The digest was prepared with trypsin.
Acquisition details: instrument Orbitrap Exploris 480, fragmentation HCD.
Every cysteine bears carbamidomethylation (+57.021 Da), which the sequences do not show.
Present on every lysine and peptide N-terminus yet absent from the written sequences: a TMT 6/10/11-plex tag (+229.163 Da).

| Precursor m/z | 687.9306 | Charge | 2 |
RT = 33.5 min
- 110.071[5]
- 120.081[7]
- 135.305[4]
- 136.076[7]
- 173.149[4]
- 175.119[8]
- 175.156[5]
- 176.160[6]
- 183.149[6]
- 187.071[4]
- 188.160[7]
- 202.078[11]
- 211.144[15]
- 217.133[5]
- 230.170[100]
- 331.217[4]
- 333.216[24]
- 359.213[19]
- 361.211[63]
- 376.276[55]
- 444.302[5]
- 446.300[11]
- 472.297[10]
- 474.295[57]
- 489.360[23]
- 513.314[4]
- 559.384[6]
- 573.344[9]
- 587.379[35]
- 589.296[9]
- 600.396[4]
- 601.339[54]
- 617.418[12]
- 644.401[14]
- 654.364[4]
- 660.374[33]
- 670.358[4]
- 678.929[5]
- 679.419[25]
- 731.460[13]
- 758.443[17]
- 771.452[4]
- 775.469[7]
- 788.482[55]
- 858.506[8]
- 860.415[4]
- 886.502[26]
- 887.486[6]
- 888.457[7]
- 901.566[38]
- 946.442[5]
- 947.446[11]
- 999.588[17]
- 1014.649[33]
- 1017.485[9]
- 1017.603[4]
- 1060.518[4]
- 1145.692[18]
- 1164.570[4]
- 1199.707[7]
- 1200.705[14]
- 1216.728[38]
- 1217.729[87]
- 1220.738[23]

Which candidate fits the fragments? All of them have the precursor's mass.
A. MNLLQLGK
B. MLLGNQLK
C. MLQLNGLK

B

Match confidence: 0.99
Annotation: 376.28 is y1, 489.36 is y2, 617.42 is y3, 731.46 is y4, 788.48 is y5, 901.57 is y6, 1014.65 is y7, 361.21 is b1, 474.30 is b2, 587.38 is b3, 644.40 is b4, 758.44 is b5, 886.50 is b6, 999.59 is b7, 600.40 is y3-NH3, 771.45 is y5-NH3, 333.22 is a1, 446.30 is a2, 559.38 is a3, 858.51 is a6, 678.93 is precursor-H2O²⁺, 679.42 is precursor-NH3²⁺, 230.17 is whole tag